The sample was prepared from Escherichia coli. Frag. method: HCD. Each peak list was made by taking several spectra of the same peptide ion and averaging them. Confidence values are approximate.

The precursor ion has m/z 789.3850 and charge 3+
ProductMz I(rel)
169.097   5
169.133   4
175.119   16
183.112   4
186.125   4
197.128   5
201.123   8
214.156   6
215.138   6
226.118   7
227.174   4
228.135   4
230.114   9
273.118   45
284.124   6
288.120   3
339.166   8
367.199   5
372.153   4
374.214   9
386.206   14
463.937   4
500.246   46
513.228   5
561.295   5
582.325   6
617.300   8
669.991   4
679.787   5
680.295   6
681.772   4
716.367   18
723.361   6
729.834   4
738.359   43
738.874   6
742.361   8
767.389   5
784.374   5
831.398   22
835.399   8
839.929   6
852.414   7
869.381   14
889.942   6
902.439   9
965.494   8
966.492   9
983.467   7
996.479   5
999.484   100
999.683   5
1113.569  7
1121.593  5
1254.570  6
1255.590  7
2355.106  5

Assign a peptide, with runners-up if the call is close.
1) SGQIPVC(cam)PQTGEIPADVQDQAR - 99%

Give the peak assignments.
y1	175.12
y3	374.21
y5	617.30
y6	716.37
y7	831.40
y8	902.44
y9	999.48
y9^2+	500.25
b3	273.12
b4	386.21
b6	582.33
b7	742.36
b12	1254.57
int. PA	169.10
int. PV-28	169.13
int. PV	197.13
int. PQ	226.12
int. VQ	228.14
int. QT	230.11
int. PAD	284.12
int. TGE	288.12
int. QDQ	372.15
int. PQTGE	513.23
b12 isotope	1255.59

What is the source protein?
Putative reactive intermediate deaminase TdcF (tdcF, P0AGL2), residues 30 to 51.

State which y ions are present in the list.
y1, y3, y5, y6, y7, y8 and y9.

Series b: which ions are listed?
b3, b4, b6, b7 and b12.

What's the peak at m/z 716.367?
The identity of the m/z 716.367 peak is y6: the last 6 residues (VQDQAR), charge 1+.